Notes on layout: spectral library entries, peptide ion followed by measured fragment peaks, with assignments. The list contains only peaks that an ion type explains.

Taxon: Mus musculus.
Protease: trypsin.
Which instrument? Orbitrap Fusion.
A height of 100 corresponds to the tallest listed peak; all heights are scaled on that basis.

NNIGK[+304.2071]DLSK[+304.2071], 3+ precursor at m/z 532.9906
201.10	12	a2
212.07	59	b2-NH3
229.09	100	b2
305.22	36	whole tag
325.15	18	b3-NH3
342.18	13	b3
451.32	37	y1
538.35	93	y2
605.36	61	int GK[+304.2071]D
628.40	29	y6 2+
651.44	24	y3
718.45	20	int IGK[+304.2071]D
766.46	26	y4
946.53	11	b6
Certainty: 99%

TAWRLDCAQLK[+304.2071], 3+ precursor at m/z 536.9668
145.10	36	a2
159.09	9	imm. W
173.09	12	b2
451.32	100	y1
564.41	37	y2
571.30	17	int WRLD
675.44	12	y3-NH3
743.39	46	b6
846.39	32	b7
889.44	22	a8
917.43	17	b8
1017.49	25	a9
1045.49	19	b9
Certainty: 99%

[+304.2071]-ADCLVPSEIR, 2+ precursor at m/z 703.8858
158.09	9	y1-NH3
175.12	71	y1
270.19	9	y2-H2O
271.18	16	y2-NH3
288.20	93	y2
296.13	10	int PSE-H2O
314.14	37	int PSE
348.26	13	a1
376.25	13	b1
427.22	16	int PSEI
491.28	12	b2
584.31	35	y5-NH3
594.29	26	b3
601.33	38	y5
679.38	17	a4
707.37	48	b4
806.44	48	b5
813.48	19	y7
916.50	100	y8
1014.50	12	y9-NH3
1031.52	15	y9
Certainty: 99%

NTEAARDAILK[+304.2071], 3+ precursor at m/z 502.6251
188.10	33	a2
198.09	12	b2-H2O
199.07	9	b2-NH3
216.10	16	b2
282.71	8	y2 2+
305.22	18	whole tag
414.21	9	int AARD
451.32	100	y1
545.85	11	y7 2+
564.41	58	y2
581.37	23	y8 2+
645.89	16	y9 2+
741.32	9	b7-NH3
758.34	20	b7
801.39	27	a8
829.38	32	b8
863.55	9	y5
Certainty: 99%

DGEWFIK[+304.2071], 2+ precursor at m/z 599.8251
120.08	11	imm. F
159.09	100	imm. W
173.06	14	b2
187.07	11	int GE
302.10	27	b3
451.32	81	y1
488.18	14	b4
564.41	85	y2
711.48	43	y3
Certainty: 98%

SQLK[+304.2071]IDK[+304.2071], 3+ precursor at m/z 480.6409
188.10	5	a2
198.09	4	b2-H2O
199.07	12	b2-NH3
214.16	2	int QL-CO
216.10	100	b2
229.12	1	int ID
242.15	1	int QL
305.22	65	whole tag
311.17	3	b3-H2O
312.16	3	b3-NH3
329.18	9	b3
372.73	1	b4-NH3 2+
433.31	1	y1-H2O
434.29	1	y1-NH3
451.32	36	y1
518.40	5	int LK[+304.2071]-CO
546.40	21	int LK[+304.2071]
548.34	2	y2-H2O
556.37	11	y4 2+
566.35	50	y2
612.91	6	y5 2+
659.48	2	int LK[+304.2071]I
661.42	6	y3-H2O
674.45	1	int QLK[+304.2071]
679.43	24	y3
733.49	1	a4
761.49	3	b4
774.50	4	int LK[+304.2071]ID
Certainty: 99%